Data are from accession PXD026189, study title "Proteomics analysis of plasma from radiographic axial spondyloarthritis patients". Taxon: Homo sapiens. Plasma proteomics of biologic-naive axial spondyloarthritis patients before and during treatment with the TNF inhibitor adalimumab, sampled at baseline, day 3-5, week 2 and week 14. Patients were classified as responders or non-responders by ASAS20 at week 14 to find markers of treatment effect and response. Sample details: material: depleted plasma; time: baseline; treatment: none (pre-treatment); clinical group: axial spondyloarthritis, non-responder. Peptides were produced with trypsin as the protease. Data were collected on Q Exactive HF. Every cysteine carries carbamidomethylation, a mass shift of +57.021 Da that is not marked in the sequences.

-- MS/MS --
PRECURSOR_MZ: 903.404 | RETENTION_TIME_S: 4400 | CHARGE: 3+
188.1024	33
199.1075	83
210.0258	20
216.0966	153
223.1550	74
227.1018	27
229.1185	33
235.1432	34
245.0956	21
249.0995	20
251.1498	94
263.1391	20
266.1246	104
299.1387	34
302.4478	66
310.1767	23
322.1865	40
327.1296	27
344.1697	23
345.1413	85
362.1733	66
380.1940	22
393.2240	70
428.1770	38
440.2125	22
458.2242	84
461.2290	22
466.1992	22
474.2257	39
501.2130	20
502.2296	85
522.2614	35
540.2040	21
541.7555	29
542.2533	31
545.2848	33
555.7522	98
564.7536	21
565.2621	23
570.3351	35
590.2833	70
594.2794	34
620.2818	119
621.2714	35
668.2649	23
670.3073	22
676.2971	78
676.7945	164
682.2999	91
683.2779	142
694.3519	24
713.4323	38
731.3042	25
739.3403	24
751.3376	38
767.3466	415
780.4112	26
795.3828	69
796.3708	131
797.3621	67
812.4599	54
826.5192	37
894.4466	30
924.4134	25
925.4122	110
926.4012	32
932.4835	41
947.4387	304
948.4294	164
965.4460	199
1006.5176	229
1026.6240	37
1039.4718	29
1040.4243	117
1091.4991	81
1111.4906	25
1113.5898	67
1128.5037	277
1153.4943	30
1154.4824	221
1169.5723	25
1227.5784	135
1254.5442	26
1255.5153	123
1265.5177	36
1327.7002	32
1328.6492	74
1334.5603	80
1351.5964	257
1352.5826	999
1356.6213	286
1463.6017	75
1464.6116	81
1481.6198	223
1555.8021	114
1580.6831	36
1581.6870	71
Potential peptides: unassigned